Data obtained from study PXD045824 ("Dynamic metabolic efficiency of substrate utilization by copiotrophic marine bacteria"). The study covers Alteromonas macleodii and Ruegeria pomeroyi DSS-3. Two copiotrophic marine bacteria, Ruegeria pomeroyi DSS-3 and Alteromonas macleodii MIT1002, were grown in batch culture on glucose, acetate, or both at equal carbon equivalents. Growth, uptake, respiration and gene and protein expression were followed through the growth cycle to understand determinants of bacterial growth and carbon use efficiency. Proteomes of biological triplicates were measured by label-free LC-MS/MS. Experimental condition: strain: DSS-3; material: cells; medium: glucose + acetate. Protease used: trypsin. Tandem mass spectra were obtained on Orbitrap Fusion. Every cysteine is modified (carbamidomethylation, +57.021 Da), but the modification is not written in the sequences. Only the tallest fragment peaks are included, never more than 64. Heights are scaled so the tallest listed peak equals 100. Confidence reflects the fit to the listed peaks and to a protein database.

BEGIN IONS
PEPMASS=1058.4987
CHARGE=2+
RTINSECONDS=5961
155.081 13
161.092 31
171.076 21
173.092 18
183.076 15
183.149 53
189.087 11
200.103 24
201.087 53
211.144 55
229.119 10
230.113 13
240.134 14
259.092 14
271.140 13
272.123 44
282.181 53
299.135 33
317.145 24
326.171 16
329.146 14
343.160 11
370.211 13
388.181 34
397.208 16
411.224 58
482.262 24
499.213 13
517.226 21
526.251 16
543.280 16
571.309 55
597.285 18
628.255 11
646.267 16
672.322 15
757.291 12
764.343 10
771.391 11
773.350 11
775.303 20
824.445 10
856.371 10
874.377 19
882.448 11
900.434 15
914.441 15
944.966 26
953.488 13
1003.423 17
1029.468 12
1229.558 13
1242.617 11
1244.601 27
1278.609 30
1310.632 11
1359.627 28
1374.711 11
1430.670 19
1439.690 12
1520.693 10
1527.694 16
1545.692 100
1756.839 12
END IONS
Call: STQAEEEVEKLDADPLAEAA (prob. 99%)
Mods: none
Calculated mass: 2114.9855 Da
Bond coverage: 13 of 19
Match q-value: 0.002
From protein: DNA-binding protein HU, putative (SPO2612, Q5LQ84)
Position in protein: 144-163
Species: Ruegeria pomeroyi
Matched peaks: 161.092 is y2 | 171.076 is b2-H2O | 173.092 is int(AE-CO) | 183.076 is int(AE-H2O) | 183.149 is int(PL-CO) | 189.087 is b2 | 200.103 is int(QA) | 201.087 is int(AE) | 211.144 is int(PL) | 229.119 is int(EV) | 230.113 is int(TQ) | 259.092 is int(EE) | 272.123 is y3-H2O | 282.181 is int(PLA) | 299.135 is b3-H2O | 317.145 is b3 | 326.171 is int(DPL) | 329.146 is int(QAE) | 343.160 is y4-H2O | 388.181 is b4 | 397.208 is int(ADPL) | 411.224 is int(PLAE) | 482.262 is int(PLAEA) | 499.213 is b5-H2O | 517.226 is b5 | 571.309 is y6 | 628.255 is b6-H2O | 646.267 is b6 | 764.343 is b14-H2O²⁺ | 773.350 is b14²⁺ | 775.303 is b7 | 856.371 is b8-H2O | 874.377 is b8 | 900.434 is y17²⁺ | 1003.423 is b9 | 1242.617 is y12 | 1244.601 is b11 | 1359.627 is b12 | 1430.670 is b13 | 1527.694 is b14-H2O | 1545.692 is b14